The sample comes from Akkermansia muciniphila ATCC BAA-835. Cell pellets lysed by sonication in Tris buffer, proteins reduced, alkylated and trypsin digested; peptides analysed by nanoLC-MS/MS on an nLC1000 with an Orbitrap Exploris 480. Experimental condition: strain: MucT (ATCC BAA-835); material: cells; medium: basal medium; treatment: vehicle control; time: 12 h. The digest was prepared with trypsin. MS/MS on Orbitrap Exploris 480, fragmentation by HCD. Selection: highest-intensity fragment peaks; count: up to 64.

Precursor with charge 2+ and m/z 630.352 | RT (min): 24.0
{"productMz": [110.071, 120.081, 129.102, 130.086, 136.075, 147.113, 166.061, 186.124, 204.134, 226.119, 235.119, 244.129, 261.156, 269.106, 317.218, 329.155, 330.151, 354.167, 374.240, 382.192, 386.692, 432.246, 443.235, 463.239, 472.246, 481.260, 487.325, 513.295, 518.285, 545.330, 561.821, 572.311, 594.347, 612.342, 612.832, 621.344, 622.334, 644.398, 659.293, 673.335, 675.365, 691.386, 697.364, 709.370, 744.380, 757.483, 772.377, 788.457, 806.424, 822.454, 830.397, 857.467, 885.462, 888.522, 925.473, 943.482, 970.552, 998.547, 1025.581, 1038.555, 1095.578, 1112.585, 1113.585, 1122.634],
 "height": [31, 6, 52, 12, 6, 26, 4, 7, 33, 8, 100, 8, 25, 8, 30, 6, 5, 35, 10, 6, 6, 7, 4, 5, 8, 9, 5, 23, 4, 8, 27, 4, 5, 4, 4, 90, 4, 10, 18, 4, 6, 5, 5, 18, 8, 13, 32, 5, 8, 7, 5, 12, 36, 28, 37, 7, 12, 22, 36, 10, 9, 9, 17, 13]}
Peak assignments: {"y(1) +K": 147.113, "y(2) +G": 204.134, "y(3) +L": 317.218, "y(4) +D": 432.246, "y(5) +L": 545.330, "y(6) +V": 644.398, "y(7) +I": 757.483, "y(8) +M": 888.522, "y(9) +H": 1025.581, "y(9)(2+)": 513.295, "y(10) +P": 1122.634, "y(10)(2+)": 561.821, "b(2) +HP": 235.119, "b(8)": 943.482, "b(8)(2+)": 472.246, "b(10) +LG": 1113.585, "y(1)-H2O": 129.102, "y(1)-NH3": 130.086, "y(2)-H2O": 186.124, "b(3)-H2O": 354.167, "b(6)-H2O": 697.364, "b(8)-H2O": 925.473, "b(8)-H2O(2+)": 463.239, "b(9)-H2O": 1038.555, "b(10)-H2O": 1095.578, "parent-H2O(2+)": 621.344, "internal-HM": 269.106, "internal-HMI": 382.192, "internal-HMIV": 481.260, "H immonium": 110.071}
Match: HPHMIVLDLGK [99%]
Modified residues: none
Molecular formula: C57H94N16O14S
Calculated monoisotopic mass: 1258.6856 Da
Explained intensity: 68%
Cleavages seen: 10 of 10
From protein: Beta-galactosidase (Amuc_1686, B2UM60)
Protein positions: 734-744
Species: Akkermansia muciniphila
Measured neutral mass: 1258.689 Da